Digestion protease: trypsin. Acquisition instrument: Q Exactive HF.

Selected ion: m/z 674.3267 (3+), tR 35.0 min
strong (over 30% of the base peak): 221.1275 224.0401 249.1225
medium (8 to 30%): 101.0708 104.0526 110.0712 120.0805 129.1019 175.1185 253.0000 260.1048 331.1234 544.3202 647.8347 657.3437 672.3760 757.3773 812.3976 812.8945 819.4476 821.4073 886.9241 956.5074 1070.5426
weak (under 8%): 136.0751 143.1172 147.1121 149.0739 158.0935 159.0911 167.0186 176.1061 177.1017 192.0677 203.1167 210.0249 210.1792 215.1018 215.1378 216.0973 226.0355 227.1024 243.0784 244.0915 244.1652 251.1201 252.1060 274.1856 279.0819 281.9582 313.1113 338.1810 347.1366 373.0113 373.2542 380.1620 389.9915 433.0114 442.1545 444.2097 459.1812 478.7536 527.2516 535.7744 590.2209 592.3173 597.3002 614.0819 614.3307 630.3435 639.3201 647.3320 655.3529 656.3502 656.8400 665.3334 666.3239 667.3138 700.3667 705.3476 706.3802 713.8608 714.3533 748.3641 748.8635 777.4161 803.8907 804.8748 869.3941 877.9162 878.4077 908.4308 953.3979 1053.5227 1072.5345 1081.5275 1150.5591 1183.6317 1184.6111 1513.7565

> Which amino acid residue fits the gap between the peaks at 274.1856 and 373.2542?
Measured gap 99.0686 versus residue mass 99.0684: a match to valine (V).

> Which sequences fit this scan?
1. TFMQSDQINHFQGNVVR, probability 0.99

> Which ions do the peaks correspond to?
* 175.1185 = y1 +R
* 274.1856 = y2 +V
* 373.2542 = y3 +V
* 544.3202 = y5 +GN
* 672.3760 = y6 +Q
* 819.4476 = y7 +F
* 956.5074 = y8 +H
* 478.7536 = y8²⁺
* 1070.5426 = y9 +N
* 535.7744 = y9²⁺
* 1183.6317 = y10 +I
* 592.3173 = y10²⁺
* 656.3502 = y11²⁺ +Q
* 713.8608 = y12²⁺ +D
* 1513.7565 = y13 +S
* 757.3773 = y13²⁺
* 821.4073 = y14²⁺ +Q
* 886.9241 = y15²⁺ +M
* 249.1225 = b2 +TF
* 380.1620 = b3 +M
* 158.0935 = y1-NH3
* 655.3529 = y6-NH3
* 1053.5227 = y9-NH3
* 647.8347 = y11-NH3²⁺
* 705.3476 = y12-NH3²⁺
* 748.3641 = y13-H2O²⁺
* 748.8635 = y13-NH3²⁺
* 812.3976 = y14-H2O²⁺
* 812.8945 = y14-NH3²⁺
* 877.9162 = y15-H2O²⁺
* 878.4077 = y15-NH3²⁺
* 221.1275 = a2
* 216.0973 = internal-QS
* 244.0915 = internal-DQ
* 252.1060 = internal-NH
* 260.1048 = internal-MQ
* 313.1113 = internal-QSD-H2O
* 331.1234 = internal-QSD
* 347.1366 = internal-MQS
* 444.2097 = internal-SDQI
* 459.1812 = internal-QSDQ
* 101.0708 = Imm-Q
* 104.0526 = Imm-M
* 110.0712 = Imm-H
* 120.0805 = Imm-F

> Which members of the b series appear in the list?
b2 and b3.

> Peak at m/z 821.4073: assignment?
The identity of the m/z 821.4073 peak is y14²⁺: the last 14 residues (QSDQINHFQGNVVR), charge 2+.

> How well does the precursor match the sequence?
Calculation gives m/z 674.3268, hence an error of -0.1 ppm.

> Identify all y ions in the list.
y1, y2, y3, y5, y6, y7, y8, y9, y10, y11, y12, y13, y14 and y15.